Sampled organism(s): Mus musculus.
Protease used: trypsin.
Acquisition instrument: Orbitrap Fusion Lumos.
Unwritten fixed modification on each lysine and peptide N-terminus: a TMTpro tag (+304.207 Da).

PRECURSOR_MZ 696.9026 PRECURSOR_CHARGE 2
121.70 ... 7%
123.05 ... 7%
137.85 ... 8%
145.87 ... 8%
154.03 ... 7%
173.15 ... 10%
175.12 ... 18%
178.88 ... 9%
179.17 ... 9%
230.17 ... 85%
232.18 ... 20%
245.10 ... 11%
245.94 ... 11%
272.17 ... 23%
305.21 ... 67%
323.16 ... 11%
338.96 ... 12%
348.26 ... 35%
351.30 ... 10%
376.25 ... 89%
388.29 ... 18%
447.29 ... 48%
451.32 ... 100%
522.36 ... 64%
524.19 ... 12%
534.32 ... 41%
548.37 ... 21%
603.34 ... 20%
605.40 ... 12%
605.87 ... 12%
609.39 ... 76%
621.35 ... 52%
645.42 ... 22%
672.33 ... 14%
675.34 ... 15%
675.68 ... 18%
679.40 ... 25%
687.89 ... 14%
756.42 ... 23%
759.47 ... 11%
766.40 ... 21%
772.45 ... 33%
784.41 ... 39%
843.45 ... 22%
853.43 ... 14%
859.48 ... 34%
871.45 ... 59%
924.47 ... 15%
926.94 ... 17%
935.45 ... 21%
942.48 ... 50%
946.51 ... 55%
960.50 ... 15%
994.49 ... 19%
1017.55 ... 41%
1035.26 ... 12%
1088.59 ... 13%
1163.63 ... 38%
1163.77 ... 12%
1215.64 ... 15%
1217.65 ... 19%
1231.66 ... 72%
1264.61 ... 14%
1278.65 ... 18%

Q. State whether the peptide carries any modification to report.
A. No, there is none to report.

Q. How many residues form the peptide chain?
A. The peptide has 8 residues.

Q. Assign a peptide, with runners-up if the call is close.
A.
* AASSYSAK 0.99

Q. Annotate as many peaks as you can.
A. y1 at 451.32 | b1 at 376.25 | y3 at 609.39 | whole tag at 305.21 | y2 at 522.36 | b6 at 871.45 | y6 at 946.51 | b4 at 621.35 | b7 at 942.48 | b2 at 447.29 | y7 at 1017.55 | b3 at 534.32 | b5 at 784.41 | a1 at 348.26 | y5 at 859.48 | y4 at 772.45 | a5 at 756.42 | a6 at 843.45 | b5-H2O at 766.40 | b4-H2O at 603.34 | b7-H2O at 924.47 | b6-H2O at 853.43 | prec-H2O++ at 687.89